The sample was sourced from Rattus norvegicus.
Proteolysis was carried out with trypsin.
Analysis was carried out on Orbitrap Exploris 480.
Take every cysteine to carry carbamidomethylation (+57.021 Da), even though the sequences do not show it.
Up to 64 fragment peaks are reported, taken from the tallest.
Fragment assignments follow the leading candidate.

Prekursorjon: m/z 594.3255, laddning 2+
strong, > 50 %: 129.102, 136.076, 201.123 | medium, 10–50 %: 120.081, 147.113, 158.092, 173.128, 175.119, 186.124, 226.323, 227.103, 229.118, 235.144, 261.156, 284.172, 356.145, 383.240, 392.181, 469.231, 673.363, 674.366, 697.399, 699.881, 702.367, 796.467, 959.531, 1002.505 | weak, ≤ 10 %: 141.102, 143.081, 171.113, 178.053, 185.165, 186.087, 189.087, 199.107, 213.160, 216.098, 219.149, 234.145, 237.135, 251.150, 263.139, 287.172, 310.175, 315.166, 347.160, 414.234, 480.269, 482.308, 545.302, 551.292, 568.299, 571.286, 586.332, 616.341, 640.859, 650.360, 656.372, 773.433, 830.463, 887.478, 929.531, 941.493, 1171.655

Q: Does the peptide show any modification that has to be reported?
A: No.

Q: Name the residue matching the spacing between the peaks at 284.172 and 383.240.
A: That is a gap of 99.068, so it matches valine (V) (residue mass 99.068).

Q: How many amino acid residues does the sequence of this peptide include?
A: Its length is 10 residues.

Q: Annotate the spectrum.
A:
  129.102 y1-H2O
  136.076 Y immonium
  147.113 y1
  201.123 a2
  216.098 int SQ
  229.118 b2
  235.144 int YV-CO
  237.135 int VH
  263.139 int YV
  284.172 y2
  315.166 int VSQ
  383.240 y3
  392.181 b3
  414.234 int VSQV
  480.269 y8^2+
  482.308 y4
  697.399 y6
  796.467 y7
  959.531 y8

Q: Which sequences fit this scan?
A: DLYVSQVVHK (confidence 99%)

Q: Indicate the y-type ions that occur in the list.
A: y1, y2, y3, y4, y6, y7 and y8.

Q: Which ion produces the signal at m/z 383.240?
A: That peak, m/z 383.240, is y3: the last 3 residues (VHK), charge 1+.

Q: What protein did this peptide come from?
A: Serine protease inhibitor 2.1 (P09005), residues 148 to 157; number of other genes with the same peptide: 1.